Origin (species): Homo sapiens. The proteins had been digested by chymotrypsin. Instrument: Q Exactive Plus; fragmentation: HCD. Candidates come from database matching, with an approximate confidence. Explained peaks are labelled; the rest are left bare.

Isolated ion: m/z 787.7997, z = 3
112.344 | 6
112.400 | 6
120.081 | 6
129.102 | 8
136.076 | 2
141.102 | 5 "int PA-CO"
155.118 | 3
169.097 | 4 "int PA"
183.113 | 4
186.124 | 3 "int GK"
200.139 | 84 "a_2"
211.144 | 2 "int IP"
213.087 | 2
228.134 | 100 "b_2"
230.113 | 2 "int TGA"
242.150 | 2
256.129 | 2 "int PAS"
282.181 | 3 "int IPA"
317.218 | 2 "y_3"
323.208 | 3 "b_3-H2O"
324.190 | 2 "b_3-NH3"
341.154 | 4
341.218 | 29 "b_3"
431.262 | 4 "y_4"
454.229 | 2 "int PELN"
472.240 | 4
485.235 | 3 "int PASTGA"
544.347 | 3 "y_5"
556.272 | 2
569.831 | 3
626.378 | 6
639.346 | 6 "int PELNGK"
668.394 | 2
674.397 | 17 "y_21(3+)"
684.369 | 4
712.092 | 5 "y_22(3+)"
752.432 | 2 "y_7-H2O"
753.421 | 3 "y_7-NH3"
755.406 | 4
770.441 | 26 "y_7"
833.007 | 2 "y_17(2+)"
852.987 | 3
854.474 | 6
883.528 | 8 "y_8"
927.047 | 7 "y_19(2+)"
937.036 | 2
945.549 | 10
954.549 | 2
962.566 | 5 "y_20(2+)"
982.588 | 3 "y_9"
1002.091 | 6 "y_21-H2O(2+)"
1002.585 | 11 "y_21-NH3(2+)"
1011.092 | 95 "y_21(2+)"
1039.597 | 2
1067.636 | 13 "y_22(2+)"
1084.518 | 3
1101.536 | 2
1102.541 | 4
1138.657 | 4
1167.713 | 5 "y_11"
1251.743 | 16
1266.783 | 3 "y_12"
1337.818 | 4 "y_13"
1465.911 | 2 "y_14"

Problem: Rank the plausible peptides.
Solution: NIIPASTGAAKAVGKVIPELNGKL, 0.99